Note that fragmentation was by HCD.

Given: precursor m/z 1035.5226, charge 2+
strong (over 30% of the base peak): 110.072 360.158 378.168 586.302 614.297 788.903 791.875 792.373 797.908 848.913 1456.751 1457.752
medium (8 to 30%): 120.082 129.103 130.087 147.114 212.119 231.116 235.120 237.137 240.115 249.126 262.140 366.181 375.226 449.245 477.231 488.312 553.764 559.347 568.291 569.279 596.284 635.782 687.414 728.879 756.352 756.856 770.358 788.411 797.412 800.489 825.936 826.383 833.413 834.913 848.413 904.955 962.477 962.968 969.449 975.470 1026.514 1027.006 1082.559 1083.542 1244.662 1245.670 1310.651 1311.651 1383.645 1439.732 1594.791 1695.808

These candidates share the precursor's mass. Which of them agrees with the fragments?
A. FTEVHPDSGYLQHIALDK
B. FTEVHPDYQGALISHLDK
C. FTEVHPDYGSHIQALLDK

Select C (FTEVHPDYGSHIQALLDK).

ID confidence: very high
Explained peaks: imm(H) = 110.072, imm(F) = 120.082, y1-H2O = 129.103, y1-NH3 = 130.087, y1 = 147.114, b2-H2O = 231.116, int. HP = 235.120, int. VH = 237.137, b2 = 249.126, y2 = 262.140, b3-H2O = 360.158, int. EVH = 366.181, y3 = 375.226, b3 = 378.168, a4 = 449.245, b4 = 477.231, y4 = 488.312, y5 = 559.347, a5 = 586.302, b5-H2O = 596.284, b5 = 614.297, b11 2+ = 635.782, y6 = 687.414, y13 2+ = 728.879, b13 2+ = 756.352, b13 2+ iso1 = 756.856, y14-H2O 2+ = 788.411, y14-NH3 2+ = 788.903, b14 2+ = 791.875, b14 2+ iso1 = 792.373, y14 2+ = 797.412, y14 2+ iso1 = 797.908, y7 = 800.489, b7 = 826.383, b15 2+ = 848.413, b15 2+ iso1 = 848.913, b16 2+ = 904.955, b17 2+ = 962.477, p-H2O 2+ = 1026.514, p-NH3 2+ = 1027.006, y11 = 1244.662, y11 iso1 = 1245.670, b12 = 1383.645, y13-NH3 = 1439.732, y13 = 1456.751, y13 iso1 = 1457.752, b15 = 1695.808